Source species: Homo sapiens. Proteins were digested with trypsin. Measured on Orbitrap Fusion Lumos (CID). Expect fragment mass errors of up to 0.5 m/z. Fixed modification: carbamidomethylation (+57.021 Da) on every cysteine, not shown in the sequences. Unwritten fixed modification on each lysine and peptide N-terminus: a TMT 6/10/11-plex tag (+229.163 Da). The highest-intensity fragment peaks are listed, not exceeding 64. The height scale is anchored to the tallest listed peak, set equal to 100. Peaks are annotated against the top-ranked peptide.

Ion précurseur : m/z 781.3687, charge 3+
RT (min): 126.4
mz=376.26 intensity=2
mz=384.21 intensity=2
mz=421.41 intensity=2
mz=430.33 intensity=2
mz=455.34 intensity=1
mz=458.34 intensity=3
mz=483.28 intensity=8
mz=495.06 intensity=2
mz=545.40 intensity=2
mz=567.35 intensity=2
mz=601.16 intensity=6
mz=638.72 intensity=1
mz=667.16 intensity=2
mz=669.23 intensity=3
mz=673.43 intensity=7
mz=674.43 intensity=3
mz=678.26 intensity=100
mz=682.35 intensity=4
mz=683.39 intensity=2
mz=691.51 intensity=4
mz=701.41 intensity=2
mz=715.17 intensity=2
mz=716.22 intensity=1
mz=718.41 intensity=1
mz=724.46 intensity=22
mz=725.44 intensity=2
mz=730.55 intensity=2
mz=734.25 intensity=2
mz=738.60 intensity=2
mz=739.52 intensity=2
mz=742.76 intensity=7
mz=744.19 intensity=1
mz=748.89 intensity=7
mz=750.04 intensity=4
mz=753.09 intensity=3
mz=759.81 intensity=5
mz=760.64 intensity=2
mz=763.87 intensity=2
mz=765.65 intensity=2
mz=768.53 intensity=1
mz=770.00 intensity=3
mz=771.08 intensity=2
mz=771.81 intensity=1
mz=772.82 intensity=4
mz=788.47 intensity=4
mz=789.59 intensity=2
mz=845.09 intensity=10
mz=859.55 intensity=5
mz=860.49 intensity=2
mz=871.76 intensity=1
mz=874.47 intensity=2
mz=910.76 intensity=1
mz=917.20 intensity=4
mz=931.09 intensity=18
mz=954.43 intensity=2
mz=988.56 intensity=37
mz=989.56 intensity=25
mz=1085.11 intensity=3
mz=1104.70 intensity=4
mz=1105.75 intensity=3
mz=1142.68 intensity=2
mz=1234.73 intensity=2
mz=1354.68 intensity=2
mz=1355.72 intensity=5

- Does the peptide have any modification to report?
  No, none to report.

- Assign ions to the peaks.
  673.43: y6; 1354.68: y12; 678.26: y12++; 458.34: b2; 859.55: b6; 988.56: b7; 674.43: y6 13C; 860.49: b6 13C; 989.56: b7 13C

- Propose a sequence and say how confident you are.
  LDENSAEPGPWEDPGTGWR
Confidence: very high
Could also be: none

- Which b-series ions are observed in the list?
  b2, b6 and b7.

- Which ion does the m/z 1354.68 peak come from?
  Peak at m/z 1354.68, assigned y12: the last 12 residues (PGPWEDPGTGWR), charge 1+.

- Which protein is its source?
  GEM-interacting protein (GMIP, Q9P107), residues 392 to 410.

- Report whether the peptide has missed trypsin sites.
  Count: 0.